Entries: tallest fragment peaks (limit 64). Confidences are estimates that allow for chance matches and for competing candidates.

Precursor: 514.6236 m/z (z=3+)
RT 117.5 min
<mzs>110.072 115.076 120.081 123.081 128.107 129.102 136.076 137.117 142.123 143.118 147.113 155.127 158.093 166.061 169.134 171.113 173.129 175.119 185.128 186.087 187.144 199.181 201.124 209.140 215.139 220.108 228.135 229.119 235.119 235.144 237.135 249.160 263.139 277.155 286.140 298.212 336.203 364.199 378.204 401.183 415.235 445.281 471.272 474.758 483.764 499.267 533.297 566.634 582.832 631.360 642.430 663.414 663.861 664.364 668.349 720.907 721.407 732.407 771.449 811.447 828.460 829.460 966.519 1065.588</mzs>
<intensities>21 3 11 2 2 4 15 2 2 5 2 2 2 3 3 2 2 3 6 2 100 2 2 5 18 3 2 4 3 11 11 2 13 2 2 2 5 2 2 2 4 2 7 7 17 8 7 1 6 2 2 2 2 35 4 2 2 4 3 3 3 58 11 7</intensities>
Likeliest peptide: TLYVVHPTWFIR(+10.01), confident
Mods: a heavy SILAC label on R12
Elemental formula: C70[13C]6H110N14[15N]4O16
Backbone bonds with an ion: 11 of 11
Organism: Drosophila melanogaster
Order taken from the database: none
Fragment annotation: immonium H = 110.07; immonium F = 120.08; immonium Y = 136.08; y1+ = 185.13; a2+ = 187.14; int. VH-CO = 209.14; b2+ = 215.14; int. HP = 235.12; int. YV-CO = 235.14; int. VH = 237.14; int. LY-CO = 249.16; int. YV = 263.14; int. LY = 277.16; y2+ = 298.21; int. VVH = 336.20; b3+ = 378.20; y6++ = 415.24; y3+ = 445.28; y7-H2O++ = 474.76; y7++ = 483.76; int. YVVH = 499.27; y8++ = 533.30; y9++ = 582.83; y4+ = 631.36; y10++ = 664.36; y11++ = 720.91; y11++ M+1 = 721.41; y5+ = 732.41; y6-H2O+ = 811.45; y6+ = 829.46; y7+ = 966.52; y8+ = 1065.59

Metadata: Material from Drosophila melanogaster was analysed. Conditions of this sample: strain: S2R+; material: cells; silac mix: Hakai knockdown (heavy) vs lacZ control knockdown (light), forward. enzyme=trypsin. Instrument: Q Exactive Plus; fragmentation: HCD.